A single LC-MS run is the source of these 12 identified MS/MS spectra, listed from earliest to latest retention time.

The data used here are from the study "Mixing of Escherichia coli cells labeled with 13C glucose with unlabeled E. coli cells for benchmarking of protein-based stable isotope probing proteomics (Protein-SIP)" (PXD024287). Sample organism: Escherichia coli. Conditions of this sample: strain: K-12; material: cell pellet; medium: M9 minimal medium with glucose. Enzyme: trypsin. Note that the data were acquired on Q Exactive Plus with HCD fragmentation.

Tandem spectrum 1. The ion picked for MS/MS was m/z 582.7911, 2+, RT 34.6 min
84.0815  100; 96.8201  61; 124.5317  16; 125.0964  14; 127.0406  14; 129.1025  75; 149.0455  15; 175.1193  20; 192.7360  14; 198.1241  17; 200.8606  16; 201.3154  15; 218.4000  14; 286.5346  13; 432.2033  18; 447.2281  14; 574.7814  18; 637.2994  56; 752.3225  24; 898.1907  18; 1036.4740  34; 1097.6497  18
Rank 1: KGNLDANNYR [0.90]
Modifications: none
Precursor mass error: -0.6 ppm
Backbone bonds with an ion: 4 of 9
Matched peaks: [(175.1193, "y1 +R"), (637.2994, "y5"), (752.3225, "y6 +D"), (1036.4740, "y9 +GNL"), (84.0815, "immonium K-NH3")]

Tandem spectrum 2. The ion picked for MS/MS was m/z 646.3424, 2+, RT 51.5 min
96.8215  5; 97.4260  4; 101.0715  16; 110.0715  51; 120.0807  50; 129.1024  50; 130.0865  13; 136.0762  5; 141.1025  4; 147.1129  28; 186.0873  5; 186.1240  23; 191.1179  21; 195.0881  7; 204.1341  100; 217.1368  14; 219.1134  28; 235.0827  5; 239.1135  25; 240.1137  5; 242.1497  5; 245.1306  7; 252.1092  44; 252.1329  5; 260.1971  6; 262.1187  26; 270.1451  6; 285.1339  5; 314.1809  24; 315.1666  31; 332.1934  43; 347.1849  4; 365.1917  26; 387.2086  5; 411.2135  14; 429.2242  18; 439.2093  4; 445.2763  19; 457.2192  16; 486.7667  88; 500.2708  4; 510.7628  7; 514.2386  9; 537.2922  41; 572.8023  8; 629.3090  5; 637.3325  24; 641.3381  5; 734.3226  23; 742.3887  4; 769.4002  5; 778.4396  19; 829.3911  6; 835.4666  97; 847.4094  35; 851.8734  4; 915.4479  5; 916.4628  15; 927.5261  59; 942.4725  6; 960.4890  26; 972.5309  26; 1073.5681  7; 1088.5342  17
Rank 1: FATHGGYLLQGK [0.99]
Modifications: none
Precursor mass error: -1.4 ppm
Backbone bonds with an ion: 10 of 11
Matched peaks: [(147.1129, "y1 +K"), (204.1341, "y2 +G"), (332.1934, "y3 +Q"), (445.2763, "y4 +L"), (778.4396, "y7 +GYL"), (835.4666, "y8 +G"), (972.5309, "y9 +H"), (486.7667, "y9++"), (1073.5681, "y10 +T"), (537.2922, "y10++"), (572.8023, "y11++ +A"), (219.1134, "b2 +FA"), (457.2192, "b4 +TH"), (514.2386, "b5 +G"), (734.3226, "b7 +GY"), (847.4094, "b8 +L"), (960.4890, "b9 +L"), (1088.5342, "b10 +Q"), (129.1024, "y1-H2O"), (130.0865, "y1-NH3"), (186.1240, "y2-H2O"), (314.1809, "y3-H2O"), (315.1666, "y3-NH3"), (439.2093, "b4-H2O"), (829.3911, "b8-H2O"), (942.4725, "b9-H2O"), (191.1179, "a2"), (429.2242, "a4"), (637.3325, "precursor-H2O++"), (186.0873, "internal-QG"), (195.0881, "internal-HG"), (239.1135, "internal-TH"), (242.1497, "internal-LQ"), (252.1092, "internal-HGG"), (101.0715, "immonium Q"), (110.0715, "immonium H"), (120.0807, "immonium F"), (136.0762, "immonium Y")]

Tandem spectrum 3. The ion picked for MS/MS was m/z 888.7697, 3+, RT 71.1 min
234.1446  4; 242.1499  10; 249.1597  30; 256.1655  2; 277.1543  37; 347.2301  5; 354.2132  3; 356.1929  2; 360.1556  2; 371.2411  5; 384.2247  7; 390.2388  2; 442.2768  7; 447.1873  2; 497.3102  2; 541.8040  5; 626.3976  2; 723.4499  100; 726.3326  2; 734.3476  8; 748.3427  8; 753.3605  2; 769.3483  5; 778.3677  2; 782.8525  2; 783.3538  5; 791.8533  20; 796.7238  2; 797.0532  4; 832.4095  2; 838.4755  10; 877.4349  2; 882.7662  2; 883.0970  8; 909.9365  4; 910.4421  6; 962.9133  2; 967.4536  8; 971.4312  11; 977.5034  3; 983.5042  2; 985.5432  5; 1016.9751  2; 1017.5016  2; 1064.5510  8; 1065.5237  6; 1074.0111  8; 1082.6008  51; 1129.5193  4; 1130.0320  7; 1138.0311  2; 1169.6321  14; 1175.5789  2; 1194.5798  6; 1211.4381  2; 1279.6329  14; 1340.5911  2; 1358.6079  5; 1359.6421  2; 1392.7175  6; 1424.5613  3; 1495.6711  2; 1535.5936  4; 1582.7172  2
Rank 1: IYIQNVDHC(+57.02)NTHSPFDPAIAPVR [0.99]
Modifications: carbamidomethylation on C9
Precursor mass error: -1.6 ppm
Backbone bonds with an ion: 16 of 22
Matched peaks: [(371.2411, "y3 +PVR"), (442.2768, "y4 +A"), (626.3976, "y6 +AI"), (723.4499, "y7 +P"), (838.4755, "y8 +D"), (985.5432, "y9 +F"), (1082.6008, "y10 +P"), (541.8040, "y10++"), (1169.6321, "y11 +S"), (909.9365, "y16++"), (967.4536, "y17++ +D"), (1016.9751, "y18++ +V"), (1074.0111, "y19++ +N"), (1138.0311, "y20++ +Q"), (1194.5798, "y21++ +I"), (796.7238, "y21+++"), (277.1543, "b2 +IY"), (390.2388, "b3 +I"), (983.5042, "b8"), (1358.6079, "b11 +C(+57.02)NT"), (1495.6711, "b12 +H"), (748.3427, "b12++"), (1582.7172, "b13 +S"), (791.8533, "b13++"), (971.4312, "b16++ +PFD"), (354.2132, "y3-NH3"), (832.4095, "y15-H2O++"), (1129.5193, "y20-NH3++"), (1340.5911, "b11-H2O"), (782.8525, "b13-H2O++"), (783.3538, "b13-NH3++"), (962.9133, "b16-NH3++"), (249.1597, "a2"), (882.7662, "precursor-H2O+++"), (883.0970, "precursor-NH3+++"), (242.1499, "internal-IQ"), (356.1929, "internal-IQN"), (360.1556, "internal-PFD"), (447.1873, "internal-SPFD"), (797.0532, "y21+++ M+1"), (910.4421, "y16++ M+1")]
Another precursor seems to contribute: AALQISQSGQTC(+57.02)ALLSK (2+), giving y2 234.1446, b3 256.1655, y3 347.2301, b4 384.2247, b5 497.3102, y9 977.5034, y12 1279.6329, y13 1392.7175

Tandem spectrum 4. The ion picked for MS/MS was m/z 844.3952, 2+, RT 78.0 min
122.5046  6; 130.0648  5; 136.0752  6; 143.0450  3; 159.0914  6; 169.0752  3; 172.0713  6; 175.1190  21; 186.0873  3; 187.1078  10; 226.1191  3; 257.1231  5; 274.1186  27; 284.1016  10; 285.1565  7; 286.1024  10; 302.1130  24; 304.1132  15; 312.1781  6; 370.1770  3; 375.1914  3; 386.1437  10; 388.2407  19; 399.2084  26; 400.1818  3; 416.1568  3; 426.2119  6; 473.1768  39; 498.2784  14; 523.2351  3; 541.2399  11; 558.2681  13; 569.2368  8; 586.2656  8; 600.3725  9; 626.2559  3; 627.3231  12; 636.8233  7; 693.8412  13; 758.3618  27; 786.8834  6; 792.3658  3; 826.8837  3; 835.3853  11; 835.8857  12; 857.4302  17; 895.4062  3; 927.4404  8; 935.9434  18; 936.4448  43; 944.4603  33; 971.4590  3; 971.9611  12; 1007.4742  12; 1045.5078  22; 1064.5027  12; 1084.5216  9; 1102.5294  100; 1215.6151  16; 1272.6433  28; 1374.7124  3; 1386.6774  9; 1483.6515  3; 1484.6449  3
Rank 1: DWNGLGTSVMEVSHR [0.99]
Modifications: none
Precursor mass error: -1.5 ppm
Backbone bonds with an ion: 14 of 14
Matched peaks: [(175.1190, "y1 +R"), (312.1781, "y2 +H"), (399.2084, "y3 +S"), (498.2784, "y4 +V"), (627.3231, "y5 +E"), (758.3618, "y6 +M"), (857.4302, "y7 +V"), (944.4603, "y8 +S"), (1045.5078, "y9 +T"), (1102.5294, "y10 +G"), (1215.6151, "y11 +L"), (1272.6433, "y12 +G"), (636.8233, "y12++"), (1386.6774, "y13 +N"), (693.8412, "y13++"), (786.8834, "y14++ +W"), (302.1130, "b2 +DW"), (416.1568, "b3 +N"), (473.1768, "b4 +G"), (586.2656, "b5 +L"), (927.4404, "y8-NH3"), (1084.5216, "y10-H2O"), (284.1016, "b2-H2O"), (569.2368, "b5-NH3"), (626.2559, "b6-NH3"), (274.1186, "a2"), (558.2681, "a5"), (835.3853, "precursor-H2O++"), (835.8857, "precursor-NH3++"), (172.0713, "internal-NG"), (187.1078, "internal-SV"), (285.1565, "internal-NGL"), (159.0914, "immonium W")]

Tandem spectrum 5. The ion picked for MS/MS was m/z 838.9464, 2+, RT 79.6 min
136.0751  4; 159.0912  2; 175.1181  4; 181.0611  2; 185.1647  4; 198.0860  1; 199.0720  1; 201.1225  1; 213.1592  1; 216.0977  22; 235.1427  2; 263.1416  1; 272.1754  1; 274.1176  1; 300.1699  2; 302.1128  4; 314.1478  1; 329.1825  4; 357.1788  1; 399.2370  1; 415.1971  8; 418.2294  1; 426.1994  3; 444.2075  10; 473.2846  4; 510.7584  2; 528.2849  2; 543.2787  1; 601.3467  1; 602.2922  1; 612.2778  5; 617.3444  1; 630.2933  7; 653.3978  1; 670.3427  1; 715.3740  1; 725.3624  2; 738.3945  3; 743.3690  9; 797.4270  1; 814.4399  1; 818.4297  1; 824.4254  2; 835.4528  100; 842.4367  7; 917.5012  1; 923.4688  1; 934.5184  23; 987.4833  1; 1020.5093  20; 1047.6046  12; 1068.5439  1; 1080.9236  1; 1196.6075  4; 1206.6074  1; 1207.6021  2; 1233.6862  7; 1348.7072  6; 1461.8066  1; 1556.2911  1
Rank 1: SQLDWLVPHQANLR [0.99]
Modifications: none
Precursor mass error: -0.7 ppm
Backbone bonds with an ion: 10 of 13
Matched peaks: [(175.1181, "y1 +R"), (473.2846, "y4 +ANL"), (601.3467, "y5 +Q"), (738.3945, "y6 +H"), (835.4528, "y7 +P"), (418.2294, "y7++"), (934.5184, "y8 +V"), (1047.6046, "y9 +L"), (1233.6862, "y10 +W"), (617.3444, "y10++"), (1348.7072, "y11 +D"), (1461.8066, "y12 +L"), (216.0977, "b2 +SQ"), (329.1825, "b3 +L"), (444.2075, "b4 +D"), (630.2933, "b5 +W"), (743.3690, "b6 +L"), (842.4367, "b7 +V"), (818.4297, "y7-NH3"), (917.5012, "y8-NH3"), (198.0860, "b2-H2O"), (199.0720, "b2-NH3"), (426.1994, "b4-H2O"), (612.2778, "b5-H2O"), (725.3624, "b6-H2O"), (824.4254, "b7-H2O"), (602.2922, "a5"), (715.3740, "a6"), (814.4399, "a7"), (185.1647, "internal-LV-CO"), (213.1592, "internal-LV"), (272.1754, "internal-WL-CO"), (274.1176, "internal-DW-CO"), (300.1699, "internal-WL"), (302.1128, "internal-DW"), (314.1478, "internal-QAN"), (357.1788, "internal-QLD"), (399.2370, "internal-WLV"), (415.1971, "internal-LDW"), (528.2849, "internal-LDWL"), (159.0912, "immonium W")]

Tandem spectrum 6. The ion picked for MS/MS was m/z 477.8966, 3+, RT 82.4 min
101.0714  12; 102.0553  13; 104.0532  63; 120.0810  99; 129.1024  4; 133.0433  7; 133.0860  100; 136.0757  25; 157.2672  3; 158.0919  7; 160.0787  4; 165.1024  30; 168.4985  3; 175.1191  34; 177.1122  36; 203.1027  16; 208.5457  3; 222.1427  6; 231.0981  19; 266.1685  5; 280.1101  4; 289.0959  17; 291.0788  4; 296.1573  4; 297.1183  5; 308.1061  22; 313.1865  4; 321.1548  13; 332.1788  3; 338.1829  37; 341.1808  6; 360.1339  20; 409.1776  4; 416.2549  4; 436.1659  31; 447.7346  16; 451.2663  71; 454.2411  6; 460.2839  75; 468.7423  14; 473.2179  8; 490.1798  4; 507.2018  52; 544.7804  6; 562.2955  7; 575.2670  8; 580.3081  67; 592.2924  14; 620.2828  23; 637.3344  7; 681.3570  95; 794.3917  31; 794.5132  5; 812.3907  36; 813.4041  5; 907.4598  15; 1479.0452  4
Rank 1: FC(+57.02)QALMTELYR [0.99]
Modifications: carbamidomethylation on C2
Precursor mass error: -0.5 ppm
Backbone bonds with an ion: 9 of 10
Matched peaks: [(175.1191, "y1 +R"), (338.1829, "y2 +Y"), (451.2663, "y3 +L"), (580.3081, "y4 +E"), (681.3570, "y5 +T"), (341.1808, "y5++"), (812.3907, "y6 +M"), (308.1061, "b2 +FC(+57.02)"), (436.1659, "b3 +Q"), (507.2018, "b4 +A"), (620.2828, "b5 +L"), (158.0919, "y1-NH3"), (321.1548, "y2-NH3"), (562.2955, "y4-H2O"), (332.1788, "y5-H2O++"), (794.3917, "y6-H2O"), (454.2411, "y7-H2O++"), (490.1798, "b4-NH3"), (280.1101, "a2"), (592.2924, "a5"), (203.1027, "internal-TE-CO"), (231.0981, "internal-TE"), (289.0959, "internal-C(+57.02)Q"), (313.1865, "internal-QAL"), (360.1339, "internal-C(+57.02)QA"), (473.2179, "internal-C(+57.02)QAL"), (101.0714, "immonium Q"), (102.0553, "immonium E"), (104.0532, "immonium M"), (120.0810, "immonium F"), (133.0433, "immonium C(cam)"), (136.0757, "immonium Y")]

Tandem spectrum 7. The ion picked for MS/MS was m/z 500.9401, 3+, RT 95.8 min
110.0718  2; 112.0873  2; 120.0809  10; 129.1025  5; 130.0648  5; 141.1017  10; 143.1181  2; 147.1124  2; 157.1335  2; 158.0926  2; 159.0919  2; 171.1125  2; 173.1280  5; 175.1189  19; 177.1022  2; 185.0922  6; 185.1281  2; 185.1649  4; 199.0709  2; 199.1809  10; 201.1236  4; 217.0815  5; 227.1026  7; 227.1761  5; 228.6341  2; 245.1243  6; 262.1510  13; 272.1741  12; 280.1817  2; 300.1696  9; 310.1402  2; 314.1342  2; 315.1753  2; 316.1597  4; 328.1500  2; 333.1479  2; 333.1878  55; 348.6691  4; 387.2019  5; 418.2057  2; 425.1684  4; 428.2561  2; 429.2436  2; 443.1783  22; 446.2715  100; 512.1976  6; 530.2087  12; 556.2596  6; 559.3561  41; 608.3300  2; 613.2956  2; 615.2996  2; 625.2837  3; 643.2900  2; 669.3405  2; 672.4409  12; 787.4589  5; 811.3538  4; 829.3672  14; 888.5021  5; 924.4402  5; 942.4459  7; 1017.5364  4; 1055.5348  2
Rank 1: IWSPETDLLLASR [0.99]
Modifications: none
Precursor mass error: +0.1 ppm
Backbone bonds with an ion: 10 of 12
Matched peaks: [(175.1189, "y1 +R"), (262.1510, "y2 +S"), (333.1878, "y3 +A"), (446.2715, "y4 +L"), (559.3561, "y5 +L"), (280.1817, "y5++"), (672.4409, "y6 +L"), (787.4589, "y7 +D"), (888.5021, "y8 +T"), (300.1696, "b2 +IW"), (387.2019, "b3 +S"), (613.2956, "b5 +PE"), (829.3672, "b7 +TD"), (942.4459, "b8 +L"), (1055.5348, "b9 +L"), (158.0926, "y1-NH3"), (245.1243, "y2-NH3"), (315.1753, "y3-H2O"), (316.1597, "y3-NH3"), (428.2561, "y4-H2O"), (429.2436, "y4-NH3"), (811.3538, "b7-H2O"), (924.4402, "b8-H2O"), (272.1741, "a2"), (157.1335, "internal-LA-CO"), (185.0922, "internal-SP"), (185.1281, "internal-LA"), (199.0709, "internal-TD-H2O"), (199.1809, "internal-LL-CO"), (217.0815, "internal-TD"), (227.1026, "internal-PE"), (227.1761, "internal-LL"), (310.1402, "internal-PET-H2O"), (314.1342, "internal-SPE"), (328.1500, "internal-PET"), (443.1783, "internal-PETD"), (556.2596, "internal-PETDL"), (669.3405, "internal-PETDLL"), (112.0873, "immonium R-NH3"), (159.0919, "immonium W")]

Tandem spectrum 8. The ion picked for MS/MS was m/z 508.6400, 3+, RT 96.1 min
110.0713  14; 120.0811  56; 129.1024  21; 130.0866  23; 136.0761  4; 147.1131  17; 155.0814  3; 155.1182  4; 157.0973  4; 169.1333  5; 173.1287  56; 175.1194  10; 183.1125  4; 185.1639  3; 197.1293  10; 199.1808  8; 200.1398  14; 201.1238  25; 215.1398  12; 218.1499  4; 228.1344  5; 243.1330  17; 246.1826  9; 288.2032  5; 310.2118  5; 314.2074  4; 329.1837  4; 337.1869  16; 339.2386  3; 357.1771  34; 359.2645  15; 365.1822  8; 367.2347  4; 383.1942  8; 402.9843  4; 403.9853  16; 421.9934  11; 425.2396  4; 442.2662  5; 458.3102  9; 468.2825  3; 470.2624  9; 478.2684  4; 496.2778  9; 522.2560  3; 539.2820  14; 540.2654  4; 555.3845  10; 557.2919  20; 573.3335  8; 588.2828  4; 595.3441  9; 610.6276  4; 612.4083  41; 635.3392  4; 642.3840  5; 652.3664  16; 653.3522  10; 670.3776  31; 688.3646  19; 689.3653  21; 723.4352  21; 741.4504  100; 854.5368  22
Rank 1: TVLENIIEGPVIVK [0.99]
Modifications: none
Precursor mass error: +0.7 ppm
Backbone bonds with an ion: 10 of 13
Matched peaks: [(147.1131, "y1 +K"), (246.1826, "y2 +V"), (359.2645, "y3 +I"), (555.3845, "y5 +PV"), (612.4083, "y6 +G"), (741.4504, "y7 +E"), (854.5368, "y8 +I"), (201.1238, "b2 +TV"), (314.2074, "b3 +L"), (557.2919, "b5 +EN"), (670.3776, "b6 +I"), (129.1024, "y1-H2O"), (130.0866, "y1-NH3"), (723.4352, "y7-H2O"), (183.1125, "b2-H2O"), (425.2396, "b4-H2O"), (539.2820, "b5-H2O"), (540.2654, "b5-NH3"), (652.3664, "b6-H2O"), (653.3522, "b6-NH3"), (173.1287, "a2"), (642.3840, "a6"), (155.0814, "internal-GP"), (169.1333, "internal-PV-CO"), (197.1293, "internal-PV"), (200.1398, "internal-NI-CO"), (215.1398, "internal-LE-CO"), (228.1344, "internal-NI"), (243.1330, "internal-LE"), (310.2118, "internal-PVI"), (357.1771, "internal-LEN"), (367.2347, "internal-GPVI"), (383.1942, "internal-EGPV"), (470.2624, "internal-LENI")]

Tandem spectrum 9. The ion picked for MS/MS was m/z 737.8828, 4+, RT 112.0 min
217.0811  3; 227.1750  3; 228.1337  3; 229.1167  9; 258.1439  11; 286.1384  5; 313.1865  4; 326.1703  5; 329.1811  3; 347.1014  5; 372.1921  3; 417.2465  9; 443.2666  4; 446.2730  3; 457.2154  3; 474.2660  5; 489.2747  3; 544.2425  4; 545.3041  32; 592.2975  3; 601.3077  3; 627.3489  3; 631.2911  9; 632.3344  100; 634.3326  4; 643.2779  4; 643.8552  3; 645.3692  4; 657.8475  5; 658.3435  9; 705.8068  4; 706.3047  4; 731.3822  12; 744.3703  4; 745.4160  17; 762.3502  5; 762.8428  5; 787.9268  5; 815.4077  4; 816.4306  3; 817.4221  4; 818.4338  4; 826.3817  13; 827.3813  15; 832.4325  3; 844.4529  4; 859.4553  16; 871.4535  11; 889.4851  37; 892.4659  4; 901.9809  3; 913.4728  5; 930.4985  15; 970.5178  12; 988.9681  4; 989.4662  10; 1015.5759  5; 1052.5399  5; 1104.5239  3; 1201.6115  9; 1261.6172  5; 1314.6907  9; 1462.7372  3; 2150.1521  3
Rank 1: SGLAEGEKVVSSGLFLIDSEANISGALER [0.99]
Modifications: none
Precursor mass error: -4.0 ppm
Backbone bonds with an ion: 16 of 28
Matched peaks: [(417.2465, "y3 +LER"), (545.3041, "y5 +GA"), (632.3344, "y6 +S"), (745.4160, "y7 +I"), (859.4553, "y8 +N"), (930.4985, "y9 +A"), (1261.6172, "y12 +DSE"), (258.1439, "b3 +SGL"), (329.1811, "b4 +A"), (871.4535, "b9"), (970.5178, "b10 +V"), (1201.6115, "b13 +SSG"), (601.3077, "b13++"), (1314.6907, "b14 +L"), (657.8475, "b14++"), (731.3822, "b15++ +F"), (787.9268, "b16++ +L"), (844.4529, "b17++ +I"), (901.9809, "b18++ +D"), (913.4728, "y9-NH3"), (592.2975, "b13-H2O++"), (217.0811, "internal-SE"), (227.1750, "internal-LI"), (228.1337, "internal-NI"), (229.1167, "internal-ID")]

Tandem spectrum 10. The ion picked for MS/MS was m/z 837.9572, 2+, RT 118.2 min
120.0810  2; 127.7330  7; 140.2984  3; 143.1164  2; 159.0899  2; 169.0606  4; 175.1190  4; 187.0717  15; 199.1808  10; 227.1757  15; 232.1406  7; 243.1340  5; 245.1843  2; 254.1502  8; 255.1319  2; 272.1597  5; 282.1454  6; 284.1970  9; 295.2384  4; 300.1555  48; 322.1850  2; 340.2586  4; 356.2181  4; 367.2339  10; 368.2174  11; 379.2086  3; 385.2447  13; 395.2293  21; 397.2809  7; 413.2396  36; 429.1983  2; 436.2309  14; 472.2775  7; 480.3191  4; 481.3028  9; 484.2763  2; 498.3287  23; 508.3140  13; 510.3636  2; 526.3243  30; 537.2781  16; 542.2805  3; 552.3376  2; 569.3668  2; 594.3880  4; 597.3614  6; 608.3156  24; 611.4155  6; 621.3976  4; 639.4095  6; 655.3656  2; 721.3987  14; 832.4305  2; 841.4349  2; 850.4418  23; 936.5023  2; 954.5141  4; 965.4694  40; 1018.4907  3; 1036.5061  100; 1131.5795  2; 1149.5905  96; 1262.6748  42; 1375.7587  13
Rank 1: EGILLIADEIATGFGR [0.99]
Modifications: none
Precursor mass error: +0.6 ppm
Backbone bonds with an ion: 14 of 15
Matched peaks: [(175.1190, "y1 +R"), (232.1406, "y2 +G"), (379.2086, "y3 +F"), (436.2309, "y4 +G"), (537.2781, "y5 +T"), (608.3156, "y6 +A"), (721.3987, "y7 +I"), (850.4418, "y8 +E"), (965.4694, "y9 +D"), (1036.5061, "y10 +A"), (1149.5905, "y11 +I"), (1262.6748, "y12 +L"), (1375.7587, "y13 +L"), (187.0717, "b2 +EG"), (300.1555, "b3 +I"), (413.2396, "b4 +L"), (526.3243, "b5 +L"), (639.4095, "b6 +I"), (954.5141, "b9 +ADE"), (832.4305, "y8-H2O"), (1018.4907, "y10-H2O"), (1131.5795, "y11-H2O"), (169.0606, "b2-H2O"), (282.1454, "b3-H2O"), (395.2293, "b4-H2O"), (508.3140, "b5-H2O"), (621.3976, "b6-H2O"), (936.5023, "b9-H2O"), (272.1597, "a3"), (385.2447, "a4"), (498.3287, "a5"), (611.4155, "a6"), (199.1808, "internal-IL-CO"), (227.1757, "internal-IL"), (243.1340, "internal-EI"), (284.1970, "internal-GIL"), (340.2586, "internal-ILL"), (397.2809, "internal-GILL"), (429.1983, "internal-IADE"), (120.0810, "immonium F")]

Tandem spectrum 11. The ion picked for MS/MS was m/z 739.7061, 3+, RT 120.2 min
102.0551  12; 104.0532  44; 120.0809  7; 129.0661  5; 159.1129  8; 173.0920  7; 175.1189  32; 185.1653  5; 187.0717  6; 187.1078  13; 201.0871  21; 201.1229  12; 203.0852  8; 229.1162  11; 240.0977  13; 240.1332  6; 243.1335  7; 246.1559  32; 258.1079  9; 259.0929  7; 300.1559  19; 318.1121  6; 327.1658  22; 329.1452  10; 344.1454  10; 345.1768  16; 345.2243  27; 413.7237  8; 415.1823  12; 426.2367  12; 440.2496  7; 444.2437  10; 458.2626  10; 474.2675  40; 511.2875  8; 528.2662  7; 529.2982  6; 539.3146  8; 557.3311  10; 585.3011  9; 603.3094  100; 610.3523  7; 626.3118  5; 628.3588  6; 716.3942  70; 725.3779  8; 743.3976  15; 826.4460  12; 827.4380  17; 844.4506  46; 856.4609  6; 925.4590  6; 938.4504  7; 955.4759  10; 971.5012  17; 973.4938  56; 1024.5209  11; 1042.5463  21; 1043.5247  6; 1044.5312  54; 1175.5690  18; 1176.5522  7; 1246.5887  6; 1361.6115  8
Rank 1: VSGTVLADIDAMAEQIEEVAR [0.99]
Modifications: none
Precursor mass error: -1.3 ppm
Backbone bonds with an ion: 17 of 20
Matched peaks: [(175.1189, "y1 +R"), (246.1559, "y2 +A"), (345.2243, "y3 +V"), (474.2675, "y4 +E"), (603.3094, "y5 +E"), (716.3942, "y6 +I"), (844.4506, "y7 +Q"), (973.4938, "y8 +E"), (1044.5312, "y9 +A"), (1175.5690, "y10 +M"), (187.1078, "b2 +VS"), (345.1768, "b4 +GT"), (444.2437, "b5 +V"), (557.3311, "b6 +L"), (628.3588, "b7 +A"), (743.3976, "b8 +D"), (971.5012, "b10 +ID"), (1042.5463, "b11 +A"), (585.3011, "y5-H2O"), (826.4460, "y7-H2O"), (413.7237, "y7-H2O++"), (955.4759, "y8-H2O"), (327.1658, "b4-H2O"), (426.2367, "b5-H2O"), (539.3146, "b6-H2O"), (610.3523, "b7-H2O"), (725.3779, "b8-H2O"), (1024.5209, "b11-H2O"), (159.1129, "a2"), (173.0920, "internal-AE-CO"), (187.0717, "internal-AD"), (201.0871, "internal-AE"), (201.1229, "internal-TV"), (203.0852, "internal-AM"), (229.1162, "internal-DI"), (240.0977, "internal-EQ-H2O"), (243.1335, "internal-IE"), (258.1079, "internal-EQ"), (259.0929, "internal-EE"), (300.1559, "internal-LAD"), (318.1121, "internal-DAM"), (329.1452, "internal-AEQ"), (344.1454, "internal-DID"), (415.1823, "internal-ADID"), (102.0551, "immonium E"), (104.0532, "immonium M")]

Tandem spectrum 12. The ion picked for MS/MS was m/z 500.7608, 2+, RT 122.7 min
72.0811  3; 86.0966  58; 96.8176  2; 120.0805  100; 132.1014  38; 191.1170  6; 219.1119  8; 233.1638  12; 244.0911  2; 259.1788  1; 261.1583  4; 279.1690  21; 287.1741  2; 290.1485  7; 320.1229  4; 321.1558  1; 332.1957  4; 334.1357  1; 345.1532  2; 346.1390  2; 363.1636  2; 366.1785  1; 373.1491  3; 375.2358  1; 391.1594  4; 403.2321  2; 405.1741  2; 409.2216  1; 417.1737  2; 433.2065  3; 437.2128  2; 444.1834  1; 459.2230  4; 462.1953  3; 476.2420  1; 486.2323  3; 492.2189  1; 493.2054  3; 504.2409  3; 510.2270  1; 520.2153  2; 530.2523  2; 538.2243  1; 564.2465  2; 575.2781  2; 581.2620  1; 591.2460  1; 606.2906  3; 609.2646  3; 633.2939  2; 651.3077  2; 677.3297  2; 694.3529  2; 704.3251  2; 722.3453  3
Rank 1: LFGDAFAFI [0.99]
Modifications: none
Precursor mass error: +0.5 ppm
Backbone bonds with an ion: 6 of 8
Matched peaks: [(132.1014, "y1 +I"), (279.1690, "y2 +F"), (261.1583, "b2 +LF"), (433.2065, "b4 +GD"), (504.2409, "b5 +A"), (651.3077, "b6 +F"), (722.3453, "b7 +A"), (332.1957, "y3-H2O"), (486.2323, "b5-H2O"), (633.2939, "b6-H2O"), (233.1638, "a2"), (694.3529, "a7"), (191.1170, "internal-AF-CO"), (219.1119, "internal-AF"), (244.0911, "internal-GDA"), (290.1485, "internal-AFA"), (320.1229, "internal-FGD"), (334.1357, "internal-DAF"), (366.1785, "internal-FAF"), (391.1594, "internal-FGDA"), (405.1741, "internal-DAFA"), (437.2128, "internal-AFAF"), (86.0966, "immonium L/I"), (120.0805, "immonium F")]